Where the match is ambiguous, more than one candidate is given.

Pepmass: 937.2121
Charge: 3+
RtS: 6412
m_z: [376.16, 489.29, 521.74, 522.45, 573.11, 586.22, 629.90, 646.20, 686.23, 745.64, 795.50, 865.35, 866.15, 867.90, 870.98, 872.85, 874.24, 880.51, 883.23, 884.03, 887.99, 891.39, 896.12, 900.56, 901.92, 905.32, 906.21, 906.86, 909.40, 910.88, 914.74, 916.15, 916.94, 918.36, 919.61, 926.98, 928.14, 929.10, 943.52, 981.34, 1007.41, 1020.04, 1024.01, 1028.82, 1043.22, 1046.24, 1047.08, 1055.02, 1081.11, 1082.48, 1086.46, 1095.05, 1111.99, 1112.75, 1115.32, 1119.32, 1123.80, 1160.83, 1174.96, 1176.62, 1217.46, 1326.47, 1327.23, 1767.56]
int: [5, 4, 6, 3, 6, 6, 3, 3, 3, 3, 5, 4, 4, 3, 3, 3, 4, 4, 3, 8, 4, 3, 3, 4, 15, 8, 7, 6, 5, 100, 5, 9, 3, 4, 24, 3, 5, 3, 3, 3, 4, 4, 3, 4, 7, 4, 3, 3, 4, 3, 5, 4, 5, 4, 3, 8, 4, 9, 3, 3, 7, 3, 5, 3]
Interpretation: [TMT6plex]-LDDLFLESFEITDVK[TMT6plex]PLK[TMT6plex] (confident)
Modifications: a TMT 6/10/11-plex tag on the N-terminus, a TMT 6/10/11-plex tag on K15 and a TMT 6/10/11-plex tag on K18
Elemental formula: C123[13C]12H216N23[15N]3O37
Calculated mass: 2808.6133 Da
Precursor error: +0.4 ppm
Bonds covered: 10 of 17
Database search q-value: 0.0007
From protein: RNA-binding protein PNO1 (Pno1, Q9CPS7)
Residues: 151-168
Taxon: Mus musculus
Order not fixed by the main ion series: L1-D2, F5-E7, S8-I11, T12-D13
Peaks accounted for: 376.16 [y1]; 489.29 [y2]; 573.11 [b3]; 586.22 [y3]; 629.90 [y7^2]; 686.23 [b4]; 867.90 [y11^2]; 884.03 [b13^2]; 943.52 [y4]; 1119.32 [y15^2]; 1160.83 [b16^2]; 1176.62 [y16^2]

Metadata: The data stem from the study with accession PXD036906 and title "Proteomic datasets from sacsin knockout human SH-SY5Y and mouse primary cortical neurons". The sample under study is from Mus musculus. Enzyme: trypsin. Fragmentation by CID. Fragment masses are of low resolution, good to about 0.5 m/z.